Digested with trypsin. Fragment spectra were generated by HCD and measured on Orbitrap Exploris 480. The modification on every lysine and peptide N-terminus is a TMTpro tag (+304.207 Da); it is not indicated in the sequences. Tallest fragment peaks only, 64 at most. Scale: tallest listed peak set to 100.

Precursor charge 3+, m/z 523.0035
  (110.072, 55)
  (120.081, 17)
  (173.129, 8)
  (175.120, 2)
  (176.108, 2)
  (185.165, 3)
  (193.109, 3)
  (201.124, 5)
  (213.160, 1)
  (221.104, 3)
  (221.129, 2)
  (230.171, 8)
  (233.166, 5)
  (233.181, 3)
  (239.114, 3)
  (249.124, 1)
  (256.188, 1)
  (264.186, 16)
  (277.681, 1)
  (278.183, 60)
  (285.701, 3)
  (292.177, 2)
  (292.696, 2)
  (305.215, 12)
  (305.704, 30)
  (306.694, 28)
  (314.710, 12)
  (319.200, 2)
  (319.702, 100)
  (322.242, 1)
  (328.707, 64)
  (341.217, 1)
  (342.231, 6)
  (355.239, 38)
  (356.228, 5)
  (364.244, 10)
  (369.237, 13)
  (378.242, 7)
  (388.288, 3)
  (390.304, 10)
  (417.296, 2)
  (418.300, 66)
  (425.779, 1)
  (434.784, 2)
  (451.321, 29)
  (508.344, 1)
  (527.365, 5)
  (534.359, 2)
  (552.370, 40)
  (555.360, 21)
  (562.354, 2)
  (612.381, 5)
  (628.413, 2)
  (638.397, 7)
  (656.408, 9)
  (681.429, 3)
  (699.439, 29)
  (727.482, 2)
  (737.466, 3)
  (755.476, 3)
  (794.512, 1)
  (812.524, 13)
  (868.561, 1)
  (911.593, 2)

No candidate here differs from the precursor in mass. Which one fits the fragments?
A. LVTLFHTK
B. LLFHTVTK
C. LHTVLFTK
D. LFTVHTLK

LHTVLFTK, labeled C. Count of matched b and y ions: 3 for A, 3 for B, 14 for C and 2 for D.

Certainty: 0.99
Identified fragments: 110.072: imm. H | 120.081: imm. F | 173.129: TV-CO internal | 185.165: VL-CO internal | 201.124: TV internal | 213.160: VL internal | 221.104: HT-H2O internal | 221.129: FT-CO internal | 239.114: HT internal | 249.124: FT internal | 278.183: b2^2 | 305.215: cleaved tag | 319.702: b3-H2O^2 | 328.707: b3^2 | 341.217: y3-H2O^2 | 369.237: b4-H2O^2 | 378.242: b4^2 | 390.304: a1 | 418.300: b1 | 425.779: b5-H2O^2 | 434.784: b5^2 | 451.321: y1 | 527.365: a2 | 534.359: y2-H2O | 552.370: y2 | 555.360: b2 | 628.413: a3 | 638.397: b3-H2O | 656.408: b3 | 681.429: y3-H2O | 699.439: y3 | 727.482: a4 | 737.466: b4-H2O | 755.476: b4 | 794.512: y4-H2O | 812.524: y4 | 868.561: b5 | 911.593: y5